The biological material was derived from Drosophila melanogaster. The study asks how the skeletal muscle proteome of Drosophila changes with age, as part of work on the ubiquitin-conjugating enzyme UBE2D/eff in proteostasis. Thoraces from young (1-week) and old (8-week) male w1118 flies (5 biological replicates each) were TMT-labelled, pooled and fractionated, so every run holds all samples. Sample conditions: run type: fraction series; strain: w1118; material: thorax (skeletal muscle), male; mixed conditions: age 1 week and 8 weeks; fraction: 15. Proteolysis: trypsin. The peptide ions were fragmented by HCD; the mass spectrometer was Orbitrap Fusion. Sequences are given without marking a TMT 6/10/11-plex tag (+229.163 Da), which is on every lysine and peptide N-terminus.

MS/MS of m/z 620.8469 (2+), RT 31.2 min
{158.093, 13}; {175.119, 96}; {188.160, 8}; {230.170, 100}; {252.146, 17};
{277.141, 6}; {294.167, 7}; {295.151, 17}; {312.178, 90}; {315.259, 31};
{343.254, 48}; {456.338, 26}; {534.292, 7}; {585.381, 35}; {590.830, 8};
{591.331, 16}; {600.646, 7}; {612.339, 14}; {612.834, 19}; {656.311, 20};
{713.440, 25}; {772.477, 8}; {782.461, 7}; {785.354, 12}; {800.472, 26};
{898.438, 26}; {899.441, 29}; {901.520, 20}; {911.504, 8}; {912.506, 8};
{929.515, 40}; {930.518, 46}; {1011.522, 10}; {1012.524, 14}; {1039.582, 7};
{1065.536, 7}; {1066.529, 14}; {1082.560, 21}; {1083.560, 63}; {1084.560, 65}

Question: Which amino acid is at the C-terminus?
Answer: Arginine, written R.

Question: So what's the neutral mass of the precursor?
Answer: M = (m/z − 1.00728) × 2 = 1239.679 Da.

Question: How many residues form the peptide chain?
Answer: Peptide length = 8 residues.

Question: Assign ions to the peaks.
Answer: 158.093 = y(1)-NH3 | 175.119 = y(1) | 230.170 = cleaved tag | 294.167 = y(2)-H2O | 295.151 = y(2)-NH3 | 312.178 = y(2) | 315.259 = a(1) | 343.254 = b(1) | 456.338 = b(2) | 585.381 = b(3) | 612.339 = prec-NH3++ | 612.834 = prec-NH3++ 13C | 656.311 = y(5) | 713.440 = b(4) | 772.477 = a(5) | 782.461 = b(5)-H2O | 785.354 = y(6) | 800.472 = b(5) | 898.438 = y(7) | 899.441 = y(7) 13C | 901.520 = a(6) | 911.504 = b(6)-H2O | 912.506 = b(6)-H2O 13C | 929.515 = b(6) | 930.518 = b(6) 13C

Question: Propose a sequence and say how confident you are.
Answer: LLEQSEHR [0.99]

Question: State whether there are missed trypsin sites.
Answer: None.

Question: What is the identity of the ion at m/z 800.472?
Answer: You are looking at b(5) at m/z 800.472, which corresponds to the first 5 residues (LLEQS), charge 1+.

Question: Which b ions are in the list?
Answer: b1, b2, b3, b4, b5 and b6.

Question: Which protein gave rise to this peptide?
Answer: Chitinase-like protein Idgf5 (Idgf5, Q8T0R7), residues 130 to 137 (shared; other genes: 1).